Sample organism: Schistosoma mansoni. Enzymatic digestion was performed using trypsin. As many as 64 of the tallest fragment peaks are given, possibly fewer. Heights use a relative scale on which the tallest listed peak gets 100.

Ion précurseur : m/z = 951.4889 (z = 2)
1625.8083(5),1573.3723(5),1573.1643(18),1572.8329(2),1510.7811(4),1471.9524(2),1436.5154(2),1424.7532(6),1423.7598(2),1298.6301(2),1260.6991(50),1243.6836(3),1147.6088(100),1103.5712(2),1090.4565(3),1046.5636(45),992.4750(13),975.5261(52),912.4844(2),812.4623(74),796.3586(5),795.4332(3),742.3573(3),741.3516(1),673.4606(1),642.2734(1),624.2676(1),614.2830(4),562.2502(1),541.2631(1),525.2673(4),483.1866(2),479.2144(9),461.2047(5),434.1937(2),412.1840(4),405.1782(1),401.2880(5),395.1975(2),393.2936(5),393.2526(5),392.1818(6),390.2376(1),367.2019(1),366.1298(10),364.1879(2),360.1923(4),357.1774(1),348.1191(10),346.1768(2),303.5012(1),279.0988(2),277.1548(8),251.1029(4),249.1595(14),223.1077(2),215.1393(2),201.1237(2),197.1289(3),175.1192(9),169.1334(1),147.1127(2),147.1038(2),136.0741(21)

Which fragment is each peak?
Y immonium = 136.0741 | y(1) = 175.1192 | int LT-H2O = 197.1289 | int LT = 215.1393 | int SY-CO = 223.1077 | a(2) = 249.1595 | int SY = 251.1029 | b(2) = 277.1548 | int YD = 279.0988 | int YDS-H2O = 348.1191 | int NEL = 357.1774 | a(3) = 364.1879 | int YDS = 366.1298 | b(3) = 392.1818 | y(3) = 401.2880 | int PANE = 412.1840 | b(4)-H2O = 461.2047 | b(4) = 479.2144 | int PANEL = 525.2673 | a(5) = 614.2830 | b(5)-H2O = 624.2676 | b(5) = 642.2734 | y(7)-NH3 = 795.4332 | y(7) = 812.4623 | y(8) = 975.5261 | y(9) = 1046.5636 | y(10) = 1147.6088 | y(11) = 1260.6991 | y(12) = 1423.7598 | y(13) = 1510.7811 | y(14) = 1625.8083

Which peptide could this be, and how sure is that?
#1 LYDSYLTAYPANELIR - 0.99

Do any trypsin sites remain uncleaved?
None were missed.

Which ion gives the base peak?
The peak at m/z 1147.6088 comes from y(10), that is, the last 10 residues (TAYPANELIR), charge 1+.

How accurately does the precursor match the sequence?
That is an error of +3.2 ppm, since the calculated m/z is 951.4858.